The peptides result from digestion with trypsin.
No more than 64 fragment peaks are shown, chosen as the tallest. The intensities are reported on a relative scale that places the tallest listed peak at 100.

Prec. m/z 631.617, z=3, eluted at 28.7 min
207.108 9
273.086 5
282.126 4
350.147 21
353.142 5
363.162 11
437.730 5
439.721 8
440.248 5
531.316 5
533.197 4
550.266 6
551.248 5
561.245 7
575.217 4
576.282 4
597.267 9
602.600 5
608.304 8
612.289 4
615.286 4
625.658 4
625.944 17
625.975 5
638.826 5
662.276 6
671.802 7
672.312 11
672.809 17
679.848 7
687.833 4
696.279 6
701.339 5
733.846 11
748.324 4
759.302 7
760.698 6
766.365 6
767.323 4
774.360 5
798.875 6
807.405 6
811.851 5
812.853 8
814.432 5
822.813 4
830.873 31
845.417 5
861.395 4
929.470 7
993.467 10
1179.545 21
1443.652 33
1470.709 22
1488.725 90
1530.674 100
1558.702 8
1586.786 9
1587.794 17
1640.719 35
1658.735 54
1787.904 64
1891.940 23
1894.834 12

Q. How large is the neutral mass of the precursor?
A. The expression (m/z − 1.00728) × 3 evaluates to 1891.829 Da.

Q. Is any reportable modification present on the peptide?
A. Yes, it carries oxidation on M14.

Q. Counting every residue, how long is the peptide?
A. Peptide length = 16 residues.

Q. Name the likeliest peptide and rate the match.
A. SFQSTYWDAAQEGM(ox)KK - very strong

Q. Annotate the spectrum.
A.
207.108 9 n/a
273.086 5 n/a
282.126 4 n/a
350.147 21 n/a
353.142 5 n/a
363.162 11 b3
437.730 5 n/a
439.721 8 y8++
440.248 5 n/a
531.316 5 n/a
533.197 4 n/a
550.266 6 n/a
551.248 5 b5
561.245 7 n/a
575.217 4 n/a
576.282 4 n/a
597.267 9 n/a
602.600 5 n/a
608.304 8 y5
612.289 4 n/a
615.286 4 n/a
625.658 4 n/a
625.944 17 parent-NH3+++
625.975 5 n/a
638.826 5 n/a
662.276 6 n/a
671.802 7 y11++
672.312 11 n/a
672.809 17 n/a
679.848 7 n/a
687.833 4 n/a
696.279 6 n/a
701.339 5 n/a
733.846 11 n/a
748.324 4 n/a
759.302 7 n/a
760.698 6 n/a
766.365 6 n/a
767.323 4 n/a
774.360 5 n/a
798.875 6 n/a
807.405 6 y7
811.851 5 n/a
812.853 8 n/a
814.432 5 y8-CH4SO
822.813 4 n/a
830.873 31 n/a
845.417 5 n/a
861.395 4 n/a
929.470 7 y9-CH4SO
993.467 10 y9
1179.545 21 y10
1443.652 33 y12
1470.709 22 n/a
1488.725 90 n/a
1530.674 100 y13
1558.702 8 n/a
1586.786 9 n/a
1587.794 17 n/a
1640.719 35 y14-H2O
1658.735 54 y14
1787.904 64 n/a
1891.940 23 n/a
1894.834 12 n/a